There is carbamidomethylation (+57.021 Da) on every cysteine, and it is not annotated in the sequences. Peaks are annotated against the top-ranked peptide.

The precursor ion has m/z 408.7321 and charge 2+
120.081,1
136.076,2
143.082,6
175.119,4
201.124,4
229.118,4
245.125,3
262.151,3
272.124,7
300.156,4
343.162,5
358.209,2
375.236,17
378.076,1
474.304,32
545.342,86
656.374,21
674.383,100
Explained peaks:
mz,ion
674.383,y6
545.342,y5
474.304,y4
656.374,y6-H2O
375.236,y3
272.124,b2
143.082,b1
343.162,b3
300.156,int(EAV)
201.124,int(LS)
175.119,y1
262.151,y2
245.125,y2-NH3
358.209,y3-NH3
Best candidate: (+43.01)-VEAVLSR (fairly high, 85%)
Mods: carbamylation on the N-terminus; Calculated monoisotopic mass: 815.4501 Da; Bonds covered: 6 of 6; Organism: Homo sapiens; Neutral mass: 815.450 Da; Residues whose order the peaks leave open: none

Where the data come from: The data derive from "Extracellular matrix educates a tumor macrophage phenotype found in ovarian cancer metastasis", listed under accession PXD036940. Species: Homo sapiens. The study asks whether the tumor extracellular matrix directly educates tumor-associated macrophage phenotypes in ovarian cancer omental metastasis. Patient metastatic tissues were decellularized, and their ECM composition was profiled by ECM-focused proteomics; these profiles were grouped into ECM composition groups and related to disease score and immune cell counts. Monocytes were then cultured on the decellularized tissues. Sample conditions: clinical group: ovarian cancer metastasis; extract: ECM enrichment, urea solubilization, trypsin digest. Peptides were produced with trypsin as the protease. Source instrument: Q Exactive.